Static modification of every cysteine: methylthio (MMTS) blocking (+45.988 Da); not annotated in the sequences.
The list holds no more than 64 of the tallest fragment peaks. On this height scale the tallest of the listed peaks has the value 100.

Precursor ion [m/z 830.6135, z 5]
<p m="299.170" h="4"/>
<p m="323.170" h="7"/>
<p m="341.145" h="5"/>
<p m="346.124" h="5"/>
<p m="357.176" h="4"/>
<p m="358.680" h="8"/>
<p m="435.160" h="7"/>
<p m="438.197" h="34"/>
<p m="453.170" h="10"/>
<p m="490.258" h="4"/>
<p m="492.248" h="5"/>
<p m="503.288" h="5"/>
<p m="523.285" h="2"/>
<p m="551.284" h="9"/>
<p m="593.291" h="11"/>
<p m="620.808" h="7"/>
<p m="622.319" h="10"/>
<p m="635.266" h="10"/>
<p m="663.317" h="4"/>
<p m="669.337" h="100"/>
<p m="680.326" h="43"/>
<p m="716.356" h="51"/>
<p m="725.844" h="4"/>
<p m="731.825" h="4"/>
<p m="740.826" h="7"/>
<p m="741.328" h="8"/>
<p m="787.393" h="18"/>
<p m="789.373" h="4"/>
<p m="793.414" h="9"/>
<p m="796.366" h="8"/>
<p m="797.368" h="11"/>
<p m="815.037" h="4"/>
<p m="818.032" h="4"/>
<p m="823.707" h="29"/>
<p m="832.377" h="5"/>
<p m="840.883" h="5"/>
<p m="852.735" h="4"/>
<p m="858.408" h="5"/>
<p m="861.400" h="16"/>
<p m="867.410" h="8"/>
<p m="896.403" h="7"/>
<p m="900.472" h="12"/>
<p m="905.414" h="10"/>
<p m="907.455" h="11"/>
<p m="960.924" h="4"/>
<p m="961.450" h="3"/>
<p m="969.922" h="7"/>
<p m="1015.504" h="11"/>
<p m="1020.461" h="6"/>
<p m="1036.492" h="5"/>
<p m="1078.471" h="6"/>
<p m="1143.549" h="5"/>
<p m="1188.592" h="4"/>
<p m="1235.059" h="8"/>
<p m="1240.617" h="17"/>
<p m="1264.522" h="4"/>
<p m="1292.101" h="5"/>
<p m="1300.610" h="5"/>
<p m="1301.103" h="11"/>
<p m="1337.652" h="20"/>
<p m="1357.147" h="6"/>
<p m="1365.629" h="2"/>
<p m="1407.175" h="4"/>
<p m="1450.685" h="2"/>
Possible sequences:
1) N[+0.9840]GELVM[+15.9949]HVVSEHVENAGVHSGDATLIVPPQDLAPETVDR: possible
2) NGELVM[+15.9949]HVVSEHVENAGVHSGDATLIVPPQDLAPETVDR at M+1: unlikely
3) NGELVM[+15.9949]HVVSEHVEN[+0.9840]AGVHSGDATLIVPPQDLAPETVDR: unlikely
Fragment assignments, assuming the first: {"490.258": "y4", "716.356": "y6", "358.680": "y6^2", "787.393": "y7", "900.472": "y8", "1015.504": "y9", "1143.549": "y10", "1240.617": "y11", "620.808": "y11^2", "1337.652": "y12", "669.337": "y12^2", "789.373": "b14^2", "1300.610": "b25^2", "867.410": "b25^3", "1357.147": "b26^2", "1235.059": "b24-H2O^2", "1292.101": "b25-NH3^2", "323.170": "internal PPQ", "341.145": "internal PQD", "357.176": "internal QDL", "438.197": "internal PPQD", "551.284": "internal PPQDL", "622.319": "internal PPQDLA", "1301.103": "b25^2 13C"}

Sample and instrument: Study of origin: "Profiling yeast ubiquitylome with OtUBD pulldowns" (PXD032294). The sample originates from Saccharomyces cerevisiae. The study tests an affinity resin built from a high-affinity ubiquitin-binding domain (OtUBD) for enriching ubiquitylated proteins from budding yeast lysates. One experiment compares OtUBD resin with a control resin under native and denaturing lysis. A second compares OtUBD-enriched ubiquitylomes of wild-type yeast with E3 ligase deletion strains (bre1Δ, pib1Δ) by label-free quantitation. Recorded for this sample: material: whole cell lysate, affinity pulldown eluate; medium: YPD; time: mid-exponential phase. The protein sample was treated with trypsin for digestion. Acquisition instrument: Q Exactive.